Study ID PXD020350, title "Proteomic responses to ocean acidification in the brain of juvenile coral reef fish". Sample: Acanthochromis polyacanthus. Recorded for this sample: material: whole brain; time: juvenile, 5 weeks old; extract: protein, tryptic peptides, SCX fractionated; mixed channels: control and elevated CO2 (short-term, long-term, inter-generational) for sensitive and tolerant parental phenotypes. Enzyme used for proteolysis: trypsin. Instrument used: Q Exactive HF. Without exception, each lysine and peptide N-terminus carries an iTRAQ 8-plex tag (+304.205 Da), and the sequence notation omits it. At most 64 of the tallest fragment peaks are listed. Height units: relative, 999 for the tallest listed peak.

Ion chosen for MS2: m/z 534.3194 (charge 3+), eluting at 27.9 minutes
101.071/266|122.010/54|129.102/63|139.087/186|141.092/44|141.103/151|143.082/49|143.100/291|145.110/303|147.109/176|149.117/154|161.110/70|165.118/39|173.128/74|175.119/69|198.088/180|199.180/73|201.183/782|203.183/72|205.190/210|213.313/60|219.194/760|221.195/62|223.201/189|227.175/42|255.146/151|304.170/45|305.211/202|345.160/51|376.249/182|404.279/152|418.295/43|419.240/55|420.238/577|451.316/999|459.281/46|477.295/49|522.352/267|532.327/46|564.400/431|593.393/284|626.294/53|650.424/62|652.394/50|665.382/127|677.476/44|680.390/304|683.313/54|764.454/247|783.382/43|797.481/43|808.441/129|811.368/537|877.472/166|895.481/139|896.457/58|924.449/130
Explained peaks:
- 451.316: y1 +K
- 522.352: y2 +A
- 593.393: y3 +A
- 420.238: b1 +D
- 680.390: b3 +IF
- 808.441: b4 +Q
- 895.481: b5 +S
- 877.472: b5-H2O
- 652.394: a3
- 101.071: immonium Q
- 305.211: whole tag
Peptide: DIFQSIAAK
Match probability: 0.99
Other contenders: nothing close
Modifications: only the fixed ones | Elemental formula: C59[13C]14H121N17[15N]2O20 | Intensity explained: 33% | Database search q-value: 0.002 | Protein match: 6-phosphogluconate dehydrogenase, decarboxylating (A0A3Q1F210) | Residues whose order the peaks leave open: I2-F3